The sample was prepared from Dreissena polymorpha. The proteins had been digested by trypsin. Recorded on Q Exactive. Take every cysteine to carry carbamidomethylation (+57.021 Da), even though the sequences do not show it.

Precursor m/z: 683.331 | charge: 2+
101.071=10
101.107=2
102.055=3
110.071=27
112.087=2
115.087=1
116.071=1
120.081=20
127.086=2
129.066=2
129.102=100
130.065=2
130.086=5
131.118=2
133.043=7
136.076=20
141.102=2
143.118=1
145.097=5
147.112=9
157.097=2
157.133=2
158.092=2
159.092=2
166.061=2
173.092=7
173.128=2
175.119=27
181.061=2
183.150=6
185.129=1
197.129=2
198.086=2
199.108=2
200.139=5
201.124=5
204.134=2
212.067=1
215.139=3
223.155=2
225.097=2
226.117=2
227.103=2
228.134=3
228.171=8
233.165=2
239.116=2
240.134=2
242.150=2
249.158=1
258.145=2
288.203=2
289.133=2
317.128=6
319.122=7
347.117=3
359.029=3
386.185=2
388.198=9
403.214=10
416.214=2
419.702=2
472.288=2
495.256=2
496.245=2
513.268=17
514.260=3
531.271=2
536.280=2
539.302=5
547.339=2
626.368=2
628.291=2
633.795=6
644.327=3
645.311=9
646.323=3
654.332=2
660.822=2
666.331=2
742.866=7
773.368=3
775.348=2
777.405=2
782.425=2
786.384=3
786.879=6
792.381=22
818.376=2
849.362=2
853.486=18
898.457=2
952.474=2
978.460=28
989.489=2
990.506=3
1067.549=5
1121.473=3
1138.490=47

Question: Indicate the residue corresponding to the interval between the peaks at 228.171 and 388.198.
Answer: They sit 160.027 apart, and that matches cysteine (C) with carbamidomethylation (residue mass 160.031).

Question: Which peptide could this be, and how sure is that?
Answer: VKCWFNQPMR
Confidence: 99%

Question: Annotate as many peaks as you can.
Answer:
101.071 → Imm-Q
101.107 → Imm-K
112.087 → Imm-R-NH3
120.081 → Imm-F
133.043 → Imm-C(cam)
158.092 → y1-NH3
159.092 → Imm-W
175.119 → y1
228.171 → b2
289.133 → y2-NH3
386.185 → y3-NH3
388.198 → b3
403.214 → y3
531.271 → y4
628.291 → y5-NH3
633.795 → y9^2
645.311 → y5
775.348 → y6-NH3
792.381 → y6
978.460 → y7
1121.473 → y8-NH3
1138.490 → y8

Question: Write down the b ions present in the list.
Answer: b2 and b3.